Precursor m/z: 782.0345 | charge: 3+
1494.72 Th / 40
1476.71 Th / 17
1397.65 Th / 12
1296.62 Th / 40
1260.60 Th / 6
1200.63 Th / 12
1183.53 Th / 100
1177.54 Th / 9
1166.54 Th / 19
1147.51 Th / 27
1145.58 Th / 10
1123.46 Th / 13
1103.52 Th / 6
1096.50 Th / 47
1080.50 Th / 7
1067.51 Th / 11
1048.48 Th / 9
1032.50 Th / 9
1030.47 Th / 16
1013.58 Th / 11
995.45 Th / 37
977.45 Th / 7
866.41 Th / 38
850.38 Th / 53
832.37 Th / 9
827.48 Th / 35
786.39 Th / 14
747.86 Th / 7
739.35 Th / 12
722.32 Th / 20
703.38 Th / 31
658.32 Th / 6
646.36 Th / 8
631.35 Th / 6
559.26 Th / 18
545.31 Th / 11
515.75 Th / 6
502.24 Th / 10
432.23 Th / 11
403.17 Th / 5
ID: M[+15.9949]PSAVGYQPTLSTEM[+31.9898]GTLQER [85%] or MP[+15.9949]SAVGYQPTLSTEM[+31.9898]GTLQER [5%]
Precursor error: +4.0 ppm; Matched intensity: 72%; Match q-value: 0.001; Protein: ATP synthase subunit beta, chloroplastic (atpB, P19366); Species: Arabidopsis thaliana; Precursor neutral mass: 2343.082 Da; Order not fixed by the main ion series: M1-A4, L18-R21
Annotation (top candidate): y4 at 545.31; y5 at 646.36; y6 at 703.38; y7 at 866.41; y8 at 995.45; y9 at 1096.50; y10 at 1183.53; y11 at 1296.62; y12 at 1397.65; y13 at 1494.72; y13++ at 747.86; b4 at 403.17; b5 at 502.24; b6 at 559.26; b7 at 722.32; b8 at 850.38; b10 at 1048.48; y8-H2O at 977.45; y13-H2O at 1476.71; y13-NH3++ at 739.35; b7-CH4SO at 658.32; b8-H2O at 832.37; b10-H2O at 1030.47

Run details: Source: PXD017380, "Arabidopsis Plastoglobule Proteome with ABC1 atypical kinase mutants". The material is from Arabidopsis thaliana. The sample: strain: Col-0; time: 2.5 weeks growth; medium: soil, 16 hour photoperiod. Peptides were generated by digestion with trypsin. Analysis was carried out on Q Exactive.